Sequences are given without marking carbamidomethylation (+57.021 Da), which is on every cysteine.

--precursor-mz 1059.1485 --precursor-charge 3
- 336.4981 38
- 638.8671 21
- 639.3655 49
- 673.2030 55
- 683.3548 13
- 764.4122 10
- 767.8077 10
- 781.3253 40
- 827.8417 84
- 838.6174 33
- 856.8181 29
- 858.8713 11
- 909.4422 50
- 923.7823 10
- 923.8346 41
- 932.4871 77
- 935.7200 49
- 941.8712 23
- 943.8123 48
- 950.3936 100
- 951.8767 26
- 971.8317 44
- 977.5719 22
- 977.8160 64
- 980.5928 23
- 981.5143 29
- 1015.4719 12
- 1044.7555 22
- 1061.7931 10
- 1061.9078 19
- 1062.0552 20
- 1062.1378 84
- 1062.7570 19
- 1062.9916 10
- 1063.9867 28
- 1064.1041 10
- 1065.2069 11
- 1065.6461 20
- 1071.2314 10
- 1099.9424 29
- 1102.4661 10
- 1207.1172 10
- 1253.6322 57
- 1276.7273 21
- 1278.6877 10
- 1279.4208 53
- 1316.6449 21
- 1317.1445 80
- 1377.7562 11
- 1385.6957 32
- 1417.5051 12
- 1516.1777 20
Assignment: MDCHECPEGYRVTYTPMAPGSYLISIK
Confidence in the match: 90%
Competing matches: none
Modified residues: only the fixed ones
Calculated mass: 3174.4283 Da
Mass error: -1.5 ppm
Stretches of unproven order: D2-C3, C6-Y10, R11-V12, T13-Y14, P16-A18, P19-K27
Fragment annotation: 673.20 -> b5, 767.81 -> b12 2+, 923.78 -> y24 3+, 941.87 -> b15-NH3 2+, 950.39 -> b15 2+, 977.57 -> y9, 1015.47 -> y26 3+, 1099.94 -> b18 2+, 1279.42 -> b10, 1316.64 -> y23 2+, 1377.76 -> y13, 1417.51 -> b11-H2O

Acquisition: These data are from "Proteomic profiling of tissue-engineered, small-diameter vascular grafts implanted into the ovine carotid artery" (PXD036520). Material from Ovis aries was analysed. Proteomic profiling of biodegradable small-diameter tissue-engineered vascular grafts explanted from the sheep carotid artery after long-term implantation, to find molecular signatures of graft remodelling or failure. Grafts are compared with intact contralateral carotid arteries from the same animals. For digestion, trypsin was used. Spectra from timsTOF Pro.